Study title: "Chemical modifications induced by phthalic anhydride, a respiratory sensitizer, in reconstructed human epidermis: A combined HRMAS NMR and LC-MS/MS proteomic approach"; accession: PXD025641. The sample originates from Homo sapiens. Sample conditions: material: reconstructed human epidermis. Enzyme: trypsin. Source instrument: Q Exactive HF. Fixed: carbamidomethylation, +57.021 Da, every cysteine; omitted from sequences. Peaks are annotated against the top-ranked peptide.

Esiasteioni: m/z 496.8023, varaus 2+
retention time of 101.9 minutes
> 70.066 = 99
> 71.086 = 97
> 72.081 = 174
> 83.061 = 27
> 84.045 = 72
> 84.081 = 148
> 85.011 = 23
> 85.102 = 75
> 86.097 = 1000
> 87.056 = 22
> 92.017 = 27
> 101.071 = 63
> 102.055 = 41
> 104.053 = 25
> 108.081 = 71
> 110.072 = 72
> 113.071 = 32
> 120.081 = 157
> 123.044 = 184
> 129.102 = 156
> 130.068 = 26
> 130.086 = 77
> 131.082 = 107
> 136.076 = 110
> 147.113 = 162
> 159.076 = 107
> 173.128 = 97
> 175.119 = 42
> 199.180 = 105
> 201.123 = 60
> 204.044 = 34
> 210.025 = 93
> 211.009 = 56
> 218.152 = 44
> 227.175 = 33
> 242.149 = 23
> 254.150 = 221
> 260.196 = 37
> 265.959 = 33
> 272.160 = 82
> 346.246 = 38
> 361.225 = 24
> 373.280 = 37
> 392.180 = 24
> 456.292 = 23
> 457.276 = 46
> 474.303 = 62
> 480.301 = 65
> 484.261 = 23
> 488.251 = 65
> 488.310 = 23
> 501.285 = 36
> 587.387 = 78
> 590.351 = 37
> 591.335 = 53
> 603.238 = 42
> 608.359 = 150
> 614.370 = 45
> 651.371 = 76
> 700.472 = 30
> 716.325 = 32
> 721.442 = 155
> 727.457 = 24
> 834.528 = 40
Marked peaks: 70.066 = immonium P | 72.081 = immonium V | 84.081 = immonium K-NH3 | 86.097 = immonium L/I | 87.056 = immonium N | 110.072 = immonium H | 129.102 = y1-H2O | 130.086 = y1-NH3 | 147.113 = y1 | 173.128 = int TV-CO | 201.123 = int TV | 254.150 = b3-H2O | 260.196 = y2 | 272.160 = b3 | 361.225 = y6 2+ | 591.335 = y5-NH3 | 608.359 = y5 | 721.442 = y6
Proposed sequence: ATVIHNPLK (leaning)
Measured neutral mass: 991.590 Da